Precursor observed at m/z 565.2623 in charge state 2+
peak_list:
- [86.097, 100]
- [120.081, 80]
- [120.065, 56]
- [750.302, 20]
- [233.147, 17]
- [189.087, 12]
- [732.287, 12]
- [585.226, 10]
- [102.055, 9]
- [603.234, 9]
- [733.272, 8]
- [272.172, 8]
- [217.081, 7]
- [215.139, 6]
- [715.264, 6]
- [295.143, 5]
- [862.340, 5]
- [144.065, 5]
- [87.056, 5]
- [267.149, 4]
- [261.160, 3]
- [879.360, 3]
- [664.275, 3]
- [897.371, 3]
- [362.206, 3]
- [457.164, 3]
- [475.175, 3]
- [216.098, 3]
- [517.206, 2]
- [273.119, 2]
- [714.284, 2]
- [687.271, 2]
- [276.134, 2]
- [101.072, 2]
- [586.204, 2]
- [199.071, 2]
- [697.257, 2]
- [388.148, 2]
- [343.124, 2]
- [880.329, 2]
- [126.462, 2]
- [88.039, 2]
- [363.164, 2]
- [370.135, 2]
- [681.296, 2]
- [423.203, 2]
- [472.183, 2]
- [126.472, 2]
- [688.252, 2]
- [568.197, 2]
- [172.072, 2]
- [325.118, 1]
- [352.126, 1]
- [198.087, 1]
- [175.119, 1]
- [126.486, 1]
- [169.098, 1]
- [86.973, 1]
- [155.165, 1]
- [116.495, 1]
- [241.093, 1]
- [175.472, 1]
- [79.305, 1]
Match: DTNGSQFFIT, high
Chemical formula: C50H72N12O18 | Intensity explained: 87% | Protein: Peptidyl-prolyl cis-trans isomerase (SMACR_07541, A0A8S8ZZB6) | Position in protein: 137-146 | Measured neutral mass: 1128.510 Da
Fragment matches:
86.10  imm. L/I
87.06  imm. N
88.04  a1
101.07  imm. Q
102.06  y1-H2O
120.07  y1
120.08  imm. F
172.07  int NG
189.09  a2
198.09  int TN-H2O
199.07  b2-H2O
215.14  y2-H2O
216.10  int TN
217.08  b2
233.15  y2
261.16  int FI
267.15  int FF-CO
273.12  int TNG
276.13  int QF
295.14  int FF
362.21  y3-H2O
363.16  int SQF
370.14  b4-H2O
388.15  b4
423.20  int QFF
457.16  b5-H2O
475.18  b5
585.23  b6-H2O
586.20  b6-NH3
603.23  b6
732.29  b7-H2O
733.27  b7-NH3
750.30  b7
879.36  b8-H2O
897.37  b8

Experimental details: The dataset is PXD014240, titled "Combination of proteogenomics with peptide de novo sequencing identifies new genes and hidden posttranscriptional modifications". In terms of species, the sample is from Sordaria macrospora. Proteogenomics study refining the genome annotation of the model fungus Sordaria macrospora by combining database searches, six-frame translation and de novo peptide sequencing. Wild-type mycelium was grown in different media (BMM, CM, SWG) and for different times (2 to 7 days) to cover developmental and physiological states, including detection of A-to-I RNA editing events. The sample: strain: R19027 (wild type); genotype: wild type; genome: PRJNA391581; material: mycelium; time: 7 days; medium: BMM liquid medium; method: trypsin digestion, pH 8. The protein sample was treated with trypsin for digestion.